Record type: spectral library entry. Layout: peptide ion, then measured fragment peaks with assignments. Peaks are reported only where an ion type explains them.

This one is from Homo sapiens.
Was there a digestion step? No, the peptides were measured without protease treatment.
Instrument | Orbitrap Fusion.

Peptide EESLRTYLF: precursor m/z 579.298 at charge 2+
> 102.0551 [0.07] <a_1>
> 120.0809 [0.60] <imm(F)>
> 136.0760 [0.40] <imm(Y)>
> 166.0868 [0.57] <y_1>
> 217.0823 [0.04] <int. ES>
> 231.0987 [0.24] <a_2>
> 241.0829 [0.10] <b_2-18>
> 259.0944 [0.04] <b_2>
> 279.1721 [0.05] <y_2>
> 597.3037 [0.30] <b_5-18>
> 698.3477 [0.38] <b_6-18>
> 699.3832 [0.13] <y_5>
> 716.3647 [0.08] <b_6>
> 851.4266 [0.40] <a_7>
> 861.4119 [1.00] <b_7-18>
> 879.4208 [0.37] <b_7>
> 899.4980 [0.83] <y_7>
> 964.5137 [0.35] <a_8>
> 974.4983 [0.23] <b_8-18>
> 992.5096 [0.14] <b_8>
How sure: 0.99